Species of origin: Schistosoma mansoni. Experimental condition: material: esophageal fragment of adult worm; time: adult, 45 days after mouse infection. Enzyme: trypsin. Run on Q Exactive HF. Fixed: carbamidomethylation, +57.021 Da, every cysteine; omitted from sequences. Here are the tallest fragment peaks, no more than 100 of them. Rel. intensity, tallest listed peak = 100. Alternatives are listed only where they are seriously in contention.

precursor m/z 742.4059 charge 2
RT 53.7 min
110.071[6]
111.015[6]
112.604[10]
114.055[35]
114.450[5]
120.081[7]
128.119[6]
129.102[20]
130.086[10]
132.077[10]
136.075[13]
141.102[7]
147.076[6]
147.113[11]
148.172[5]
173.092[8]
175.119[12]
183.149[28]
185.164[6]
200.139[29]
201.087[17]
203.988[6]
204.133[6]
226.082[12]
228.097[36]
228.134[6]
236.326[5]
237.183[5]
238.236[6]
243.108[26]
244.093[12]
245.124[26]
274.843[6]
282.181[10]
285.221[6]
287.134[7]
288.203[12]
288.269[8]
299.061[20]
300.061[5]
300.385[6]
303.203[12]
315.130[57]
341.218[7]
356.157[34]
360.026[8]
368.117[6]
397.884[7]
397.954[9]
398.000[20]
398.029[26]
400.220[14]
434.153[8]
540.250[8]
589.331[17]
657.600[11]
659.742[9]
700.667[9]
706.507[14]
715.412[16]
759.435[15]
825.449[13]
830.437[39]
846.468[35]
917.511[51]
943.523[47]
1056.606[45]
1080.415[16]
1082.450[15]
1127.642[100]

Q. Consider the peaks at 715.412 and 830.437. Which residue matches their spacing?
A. Peak-to-peak difference 115.025; matches aspartate (D), residue mass 115.027.

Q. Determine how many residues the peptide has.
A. Peptide length = 13 residues.

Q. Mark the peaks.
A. 147.11 y1 +K; 715.41 y6; 830.44 y7 +D; 943.52 y8 +L; 1056.61 y9 +L; 201.09 b2 +AE; 315.13 b3 +N; 129.10 y1-H2O; 130.09 y1-NH3; 173.09 a2; 287.13 a3; 341.22 int. NIL

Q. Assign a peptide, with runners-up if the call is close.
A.
- AENILLDQNLNVK | near certain

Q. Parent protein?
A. non-specific serine/threonine protein kinase (A0A3Q0KCJ4), residues 212 to 224.